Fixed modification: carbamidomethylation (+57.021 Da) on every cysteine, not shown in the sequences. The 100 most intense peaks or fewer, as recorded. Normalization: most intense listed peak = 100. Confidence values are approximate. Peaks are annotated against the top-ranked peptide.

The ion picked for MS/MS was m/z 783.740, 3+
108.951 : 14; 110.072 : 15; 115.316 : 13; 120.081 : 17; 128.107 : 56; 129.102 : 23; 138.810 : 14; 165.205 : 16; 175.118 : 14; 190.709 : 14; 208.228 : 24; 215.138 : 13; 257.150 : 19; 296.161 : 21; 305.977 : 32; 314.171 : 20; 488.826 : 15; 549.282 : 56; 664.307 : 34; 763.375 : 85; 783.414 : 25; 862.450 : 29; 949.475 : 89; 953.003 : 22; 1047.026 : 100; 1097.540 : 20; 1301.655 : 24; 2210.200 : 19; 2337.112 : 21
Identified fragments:
175.118	y1
549.282	y4
664.307	y5
763.375	y6
862.450	y7
949.475	y8
953.003	y17++
1047.026	y19++
1097.540	y20++
257.150	b2
314.171	b3
1301.655	b12
296.161	b3-H2O
128.107	a1
215.138	internal-LT
120.081	imm. F
First choice: (+42.01)-LTGMAFRVPTANVSVVDLTCR, 0.85
Chemical formula: C101H169N29O31S2
Calculated mass: 2348.1981 Da
Backbone bonds with an ion: 11 of 20
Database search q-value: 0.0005
Source protein: Glyceraldehyde-3-phosphate dehydrogenase (GAPDH, P04406)
Taxon: Homo sapiens
Residues whose order the peaks leave open: A5-N12, L18-C20

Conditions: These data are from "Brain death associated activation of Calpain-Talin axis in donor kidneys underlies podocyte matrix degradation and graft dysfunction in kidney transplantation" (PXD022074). organism=Homo sapiens. Sample conditions: run type: fraction series; material: kidney cortex biopsy, pooled; fraction: gel slice 16. Cleavage enzyme: trypsin. Recorded on Q Exactive HF.